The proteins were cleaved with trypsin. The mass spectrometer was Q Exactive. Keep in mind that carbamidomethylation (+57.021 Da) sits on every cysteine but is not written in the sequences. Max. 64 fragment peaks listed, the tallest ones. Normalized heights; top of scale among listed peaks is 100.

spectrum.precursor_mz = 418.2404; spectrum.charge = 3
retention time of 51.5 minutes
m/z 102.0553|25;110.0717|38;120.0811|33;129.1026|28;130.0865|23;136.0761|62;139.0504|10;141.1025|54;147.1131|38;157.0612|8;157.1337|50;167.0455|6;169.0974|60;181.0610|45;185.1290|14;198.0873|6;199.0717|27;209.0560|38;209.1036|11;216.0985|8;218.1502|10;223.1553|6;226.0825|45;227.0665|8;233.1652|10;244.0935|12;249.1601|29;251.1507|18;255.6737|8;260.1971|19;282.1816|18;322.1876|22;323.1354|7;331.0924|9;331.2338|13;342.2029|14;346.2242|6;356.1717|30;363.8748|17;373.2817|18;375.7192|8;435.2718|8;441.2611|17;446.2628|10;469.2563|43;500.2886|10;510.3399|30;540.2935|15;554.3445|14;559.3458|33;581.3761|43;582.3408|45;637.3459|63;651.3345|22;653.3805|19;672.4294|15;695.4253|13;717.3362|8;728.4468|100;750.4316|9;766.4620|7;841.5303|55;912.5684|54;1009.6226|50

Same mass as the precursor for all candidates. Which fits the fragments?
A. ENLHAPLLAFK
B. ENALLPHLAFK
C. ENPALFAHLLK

C (ENPALFAHLLK).

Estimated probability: 0.99
Fragment ions: 102.0553 a1+, 110.0717 H immonium, 120.0811 F immonium, 129.1026 y1-H2O+, 130.0865 y1-NH3+, 147.1131 y1+, 216.0985 a2+, 226.0825 b2-H2O+, 227.0665 b2-NH3+, 244.0935 b2+, 255.6737 y4++, 260.1971 y2+, 282.1816 internal PAL, 322.1876 internal AHL, 323.1354 b3-H2O+, 356.1717 internal FAH, 373.2817 y3+, 435.2718 internal AHLL, 469.2563 internal LFAH, 500.2886 internal PALFA, 510.3399 y4+, 581.3761 y5+, 637.3459 internal PALFAH, 728.4468 y6+, 841.5303 y7+, 912.5684 y8+, 1009.6226 y9+